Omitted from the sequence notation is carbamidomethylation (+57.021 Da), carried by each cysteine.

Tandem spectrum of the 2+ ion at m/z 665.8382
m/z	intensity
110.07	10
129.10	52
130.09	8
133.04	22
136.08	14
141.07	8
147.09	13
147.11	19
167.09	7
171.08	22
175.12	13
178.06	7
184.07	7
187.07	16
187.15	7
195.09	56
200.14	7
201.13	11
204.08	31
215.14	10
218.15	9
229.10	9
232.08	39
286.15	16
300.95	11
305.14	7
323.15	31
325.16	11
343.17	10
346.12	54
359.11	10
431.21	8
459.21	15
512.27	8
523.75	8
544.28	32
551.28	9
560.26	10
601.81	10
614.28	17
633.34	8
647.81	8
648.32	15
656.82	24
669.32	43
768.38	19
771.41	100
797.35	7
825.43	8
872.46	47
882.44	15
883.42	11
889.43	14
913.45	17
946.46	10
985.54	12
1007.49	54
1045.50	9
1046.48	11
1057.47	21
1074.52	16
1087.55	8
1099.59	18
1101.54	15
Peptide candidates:
1) CANLTPAQQAEK (highly likely)
Modified residues: only the fixed ones
Molecular formula: C54H91N17O20S
Monoisotopic mass: 1329.6347 Da
Mass error: +20.4 ppm
Matched intensity: 39%
Measured neutral mass: 1329.662 Da
Stretches of unproven order: C1-A2, P6-E11
Explained peaks: 771.41: y7, 346.12: b3, 129.10: y1-18, 872.46: y8, 232.08: b2, 204.08: a2, 656.82: parent-18^2, 133.04: a1, 147.11: y1, 1099.59: y10, 459.21: b4, 985.54: y9, 560.26: b5, 431.21: a4, 130.09: y1-17

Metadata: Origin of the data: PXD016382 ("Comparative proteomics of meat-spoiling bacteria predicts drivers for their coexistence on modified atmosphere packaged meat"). The sample: material: bacterial cells; medium: meat simulation medium; time: exponential growth phase. Cleavage enzyme: trypsin. Data were collected with HCD fragmentation on Q Exactive HF-X.